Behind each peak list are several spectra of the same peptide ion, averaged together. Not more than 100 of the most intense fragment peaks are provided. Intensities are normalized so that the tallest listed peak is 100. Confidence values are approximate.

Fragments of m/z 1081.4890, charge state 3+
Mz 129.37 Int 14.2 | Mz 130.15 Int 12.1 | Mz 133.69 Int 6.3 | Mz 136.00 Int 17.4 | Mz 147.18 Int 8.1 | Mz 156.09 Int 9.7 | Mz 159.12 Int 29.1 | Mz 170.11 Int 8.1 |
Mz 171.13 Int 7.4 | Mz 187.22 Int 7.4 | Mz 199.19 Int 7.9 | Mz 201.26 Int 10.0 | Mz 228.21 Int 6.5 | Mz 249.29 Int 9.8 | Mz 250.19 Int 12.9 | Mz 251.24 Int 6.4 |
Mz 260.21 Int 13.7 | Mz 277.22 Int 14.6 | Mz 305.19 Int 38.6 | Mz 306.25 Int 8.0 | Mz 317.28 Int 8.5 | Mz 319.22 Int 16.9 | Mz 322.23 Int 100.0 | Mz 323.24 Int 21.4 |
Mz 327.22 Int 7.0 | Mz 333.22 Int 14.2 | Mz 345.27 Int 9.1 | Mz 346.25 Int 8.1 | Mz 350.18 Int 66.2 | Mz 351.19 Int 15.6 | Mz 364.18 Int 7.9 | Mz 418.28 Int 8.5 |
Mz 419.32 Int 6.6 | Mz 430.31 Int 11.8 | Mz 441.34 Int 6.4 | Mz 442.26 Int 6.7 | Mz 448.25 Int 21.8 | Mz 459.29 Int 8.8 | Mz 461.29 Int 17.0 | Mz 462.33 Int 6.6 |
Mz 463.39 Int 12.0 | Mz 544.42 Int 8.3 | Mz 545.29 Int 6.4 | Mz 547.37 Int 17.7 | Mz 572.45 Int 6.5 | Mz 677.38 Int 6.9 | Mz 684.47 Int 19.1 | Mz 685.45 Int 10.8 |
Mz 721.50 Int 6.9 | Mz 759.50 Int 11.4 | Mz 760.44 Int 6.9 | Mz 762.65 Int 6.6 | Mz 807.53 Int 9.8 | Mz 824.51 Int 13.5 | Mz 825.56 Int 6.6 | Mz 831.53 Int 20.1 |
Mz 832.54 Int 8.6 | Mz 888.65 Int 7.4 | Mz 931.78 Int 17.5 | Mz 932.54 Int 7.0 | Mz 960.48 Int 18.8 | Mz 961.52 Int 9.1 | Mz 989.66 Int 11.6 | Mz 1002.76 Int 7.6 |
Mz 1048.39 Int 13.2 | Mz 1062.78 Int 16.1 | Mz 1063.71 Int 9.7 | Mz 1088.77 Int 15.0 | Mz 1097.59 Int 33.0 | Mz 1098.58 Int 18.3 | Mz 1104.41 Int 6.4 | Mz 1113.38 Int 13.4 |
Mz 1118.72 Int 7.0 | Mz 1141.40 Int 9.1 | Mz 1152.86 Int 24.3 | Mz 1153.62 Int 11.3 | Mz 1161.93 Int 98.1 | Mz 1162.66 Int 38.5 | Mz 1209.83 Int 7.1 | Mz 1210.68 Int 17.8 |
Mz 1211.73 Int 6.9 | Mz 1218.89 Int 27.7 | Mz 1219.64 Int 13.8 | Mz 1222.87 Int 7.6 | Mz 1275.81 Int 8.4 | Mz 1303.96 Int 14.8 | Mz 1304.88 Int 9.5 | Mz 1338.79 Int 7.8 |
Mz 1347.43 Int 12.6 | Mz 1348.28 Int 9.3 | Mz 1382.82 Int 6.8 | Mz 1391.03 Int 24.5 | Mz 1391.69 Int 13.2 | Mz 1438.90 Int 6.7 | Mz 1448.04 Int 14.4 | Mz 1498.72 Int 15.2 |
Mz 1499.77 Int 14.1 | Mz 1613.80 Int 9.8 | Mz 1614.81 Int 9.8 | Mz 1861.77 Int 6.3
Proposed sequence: WYISSGLNPTFDTFDC[Carbamidomethyl]QLHEFHVEGDK
Confidence: 99%
Other candidates: -
Molecular formula: C147H204N36O46S; Explained intensity: 54%; Stretches of unproven order: W1-Y2, G6-L7, F11-D12, T13-F14, G25-D26
Annotated peaks: 322.23 -> a2, 1161.93 -> y19++, 350.18 -> b2, 1097.59 -> y9, 159.12 -> imm W, 1218.89 -> y20++, 1391.03 -> y24++, 448.25 -> y4, 831.53 -> y7, 684.47 -> y6, 960.48 -> y8, 1098.58 -> y9 M+1, 1210.68 -> y10, 547.37 -> y5, 931.78 -> y15++, 136.00 -> imm Y, 319.22 -> y3, 1062.78 -> y17++, 351.19 -> b2 M+1, 1498.72 -> y12, 1303.96 -> y22++, 1499.77 -> y12 M+1, 1113.38 -> y18++, 1347.43 -> y23++, 463.39 -> b3, 430.31 -> y4-H2O, 685.45 -> y6 M+1, 807.53 -> y13++ or b7, 1614.81 -> y13 M+1, 1613.80 -> y13, 961.52 -> y8 M+1, 832.54 -> y7 M+1, 147.18 -> y1, 1338.79 -> y11, 1209.83 -> y20-H2O++, 1211.73 -> y10 M+1, 677.38 -> b6-NH3, 1861.77 -> y15

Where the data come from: The sample was sourced from Zea mays. Fragmentation was carried out by HCD. Fragments were measured at unit resolution, so match them within 0.5 m/z.